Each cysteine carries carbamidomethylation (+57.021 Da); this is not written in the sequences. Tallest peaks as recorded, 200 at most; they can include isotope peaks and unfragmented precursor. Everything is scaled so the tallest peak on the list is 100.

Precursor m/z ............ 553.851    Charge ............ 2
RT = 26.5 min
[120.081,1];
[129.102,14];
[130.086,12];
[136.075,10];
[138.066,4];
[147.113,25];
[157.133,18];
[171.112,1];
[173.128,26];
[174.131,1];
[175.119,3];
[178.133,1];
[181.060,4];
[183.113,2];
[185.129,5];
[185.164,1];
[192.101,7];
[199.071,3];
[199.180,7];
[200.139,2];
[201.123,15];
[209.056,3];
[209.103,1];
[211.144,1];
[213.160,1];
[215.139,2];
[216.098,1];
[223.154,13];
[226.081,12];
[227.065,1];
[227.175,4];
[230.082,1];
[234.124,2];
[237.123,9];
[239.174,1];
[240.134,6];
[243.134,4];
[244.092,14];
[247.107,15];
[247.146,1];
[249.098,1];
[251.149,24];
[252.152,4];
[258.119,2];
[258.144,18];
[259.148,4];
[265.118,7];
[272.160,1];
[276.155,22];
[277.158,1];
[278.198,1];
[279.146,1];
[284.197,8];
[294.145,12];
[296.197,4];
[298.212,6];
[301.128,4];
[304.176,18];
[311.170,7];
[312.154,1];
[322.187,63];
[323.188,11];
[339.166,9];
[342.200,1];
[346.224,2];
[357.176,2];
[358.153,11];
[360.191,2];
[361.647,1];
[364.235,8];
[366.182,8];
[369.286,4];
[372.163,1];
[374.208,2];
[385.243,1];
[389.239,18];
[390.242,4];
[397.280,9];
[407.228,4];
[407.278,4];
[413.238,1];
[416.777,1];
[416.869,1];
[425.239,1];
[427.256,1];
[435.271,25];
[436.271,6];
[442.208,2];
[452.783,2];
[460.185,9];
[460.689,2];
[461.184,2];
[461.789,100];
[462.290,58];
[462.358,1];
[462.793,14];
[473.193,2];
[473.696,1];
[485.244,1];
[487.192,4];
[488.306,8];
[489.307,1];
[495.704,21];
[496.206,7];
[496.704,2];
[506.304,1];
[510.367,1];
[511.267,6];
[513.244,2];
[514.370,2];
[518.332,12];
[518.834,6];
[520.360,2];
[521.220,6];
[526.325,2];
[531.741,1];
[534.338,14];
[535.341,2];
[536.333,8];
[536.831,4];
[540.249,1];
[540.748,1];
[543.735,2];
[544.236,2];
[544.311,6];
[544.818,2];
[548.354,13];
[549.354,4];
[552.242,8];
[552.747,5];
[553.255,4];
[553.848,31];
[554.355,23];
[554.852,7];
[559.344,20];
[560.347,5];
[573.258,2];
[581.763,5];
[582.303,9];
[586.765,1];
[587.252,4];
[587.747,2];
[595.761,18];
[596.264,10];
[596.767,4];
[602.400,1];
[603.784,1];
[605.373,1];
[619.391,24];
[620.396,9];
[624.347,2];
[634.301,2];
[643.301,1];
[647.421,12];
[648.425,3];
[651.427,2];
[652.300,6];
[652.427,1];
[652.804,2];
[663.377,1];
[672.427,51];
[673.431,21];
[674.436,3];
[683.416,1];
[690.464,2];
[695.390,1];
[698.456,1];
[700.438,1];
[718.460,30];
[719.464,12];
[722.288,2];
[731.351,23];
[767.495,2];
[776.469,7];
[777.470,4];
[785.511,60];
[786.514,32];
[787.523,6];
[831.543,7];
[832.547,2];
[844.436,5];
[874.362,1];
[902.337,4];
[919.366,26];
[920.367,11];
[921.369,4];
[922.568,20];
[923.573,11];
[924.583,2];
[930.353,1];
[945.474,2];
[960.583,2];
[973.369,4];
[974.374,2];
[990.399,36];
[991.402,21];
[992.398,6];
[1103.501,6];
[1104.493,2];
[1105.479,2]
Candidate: ALHLLAVLEK, 99%
Modifications: none | Chemical formula: C52H91N13O13 | Theoretical neutral mass: 1105.6859 Da | Share of listed intensity explained: 60% | Bonds covered: 9 of 9 | Protein match: CCR4-NOT transcription complex subunit 10 (CNOT10, Q9H9A5) | Location: 168-177 | Neutral mass: 1105.687 Da | Order taken from the database: none
Assigned peaks:
mz,ion
129.102,y1-18
130.086,y1-17
147.113,y1
157.133,a2
171.112,internal AV
185.129,b2
185.164,internal VL-28
199.180,internal LL-28
213.160,internal VL
215.139,internal LE-28
223.154,internal LH-28
227.175,internal LL
243.134,internal LE
251.149,internal LH
252.152,internal LH iso1
258.144,y2-18
259.148,y2-18 iso1
276.155,y2
277.158,y2 iso1
284.197,internal LAV
298.212,internal LLA
304.176,b3-18
322.187,b3
323.188,b3 iso1
342.200,internal VLE
364.235,internal LHL
389.239,y3
390.242,y3 iso1
397.280,internal LLAV
407.278,a4
413.238,internal AVLE
435.271,b4
436.271,b4 iso1
452.783,y8-18(2+)
461.789,y8(2+)
462.290,y8(2+) iso1
462.793,y8(2+) iso2
488.306,y4
489.307,y4 iso1
518.332,y9(2+)
518.834,y9(2+) iso1
520.360,a5
548.354,b5
549.354,b5 iso1
553.848,prec(2+)
554.355,prec(2+) iso1
554.852,prec(2+) iso2
559.344,y5
560.347,y5 iso1
619.391,b6
620.396,b6 iso1
672.427,y6
673.431,y6 iso1
674.436,y6 iso2
690.464,a7
718.460,b7
719.464,b7 iso1
767.495,y7-18
785.511,y7
786.514,y7 iso1
787.523,y7 iso2
831.543,b8
832.547,b8 iso1
922.568,y8
923.573,y8 iso1
924.583,y8 iso2
960.583,b9

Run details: The sample originates from Homo sapiens. Experimental condition: run type: fraction series; strain: HEK293; material: cells; fraction: 15. The proteins were cleaved with trypsin. The fragments were produced by HCD.